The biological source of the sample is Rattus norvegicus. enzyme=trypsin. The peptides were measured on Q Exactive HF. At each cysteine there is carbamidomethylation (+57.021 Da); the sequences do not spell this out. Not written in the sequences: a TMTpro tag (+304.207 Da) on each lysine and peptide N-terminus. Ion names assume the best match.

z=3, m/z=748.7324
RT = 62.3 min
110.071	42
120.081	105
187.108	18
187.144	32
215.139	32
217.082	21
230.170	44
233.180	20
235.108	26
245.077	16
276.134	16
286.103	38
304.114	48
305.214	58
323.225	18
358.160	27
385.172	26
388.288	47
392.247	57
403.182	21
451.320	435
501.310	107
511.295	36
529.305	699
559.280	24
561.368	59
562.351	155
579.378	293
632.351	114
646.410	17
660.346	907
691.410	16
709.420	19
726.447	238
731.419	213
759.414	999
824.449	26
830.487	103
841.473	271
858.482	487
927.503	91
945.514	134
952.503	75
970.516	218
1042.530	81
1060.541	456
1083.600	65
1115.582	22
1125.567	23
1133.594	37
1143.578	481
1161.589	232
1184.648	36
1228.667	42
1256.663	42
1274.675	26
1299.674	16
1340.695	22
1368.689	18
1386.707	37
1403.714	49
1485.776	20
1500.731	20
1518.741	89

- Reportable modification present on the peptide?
  No, there is none to report.

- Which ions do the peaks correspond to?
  [(451.320, "y1 +K"), (579.378, "y2 +Q"), (726.447, "y3 +F"), (841.473, "y4 +D"), (970.516, "y5 +E"), (1083.600, "y6 +L"), (1184.648, "y7 +T"), (1299.674, "y8 +D"), (1386.707, "y9 +S"), (1485.776, "y10 +V"), (392.247, "b1 +S"), (529.305, "b2 +H"), (660.346, "b3 +M"), (759.414, "b4 +V"), (858.482, "b5 +V"), (945.514, "b6 +S"), (1060.541, "b7 +D"), (1161.589, "b8 +T"), (1274.675, "b9 +L"), (1403.714, "b10 +E"), (1518.741, "b11 +D"), (561.368, "y2-H2O"), (562.351, "y2-NH3"), (709.420, "y3-NH3"), (824.449, "y4-NH3"), (952.503, "y5-H2O"), (1368.689, "y9-H2O"), (511.295, "b2-H2O"), (927.503, "b6-H2O"), (1042.530, "b7-H2O"), (1143.578, "b8-H2O"), (1256.663, "b9-H2O"), (1500.731, "b11-H2O"), (501.310, "a2"), (632.351, "a3"), (731.419, "a4"), (830.487, "a5"), (1133.594, "a8"), (187.108, "int VS"), (187.144, "int TL-CO"), (215.139, "int TL"), (217.082, "int DT"), (245.077, "int ED"), (276.134, "int FQ"), (286.103, "int SDT-H2O"), (304.114, "int SDT"), (358.160, "int LED"), (403.182, "int VSDT"), (110.071, "imm H"), (120.081, "imm F"), (305.214, "tag ion")]

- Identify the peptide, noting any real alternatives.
  SHMVVSDTLEDFQK
Est. probability: 99%
Not ruled out: none found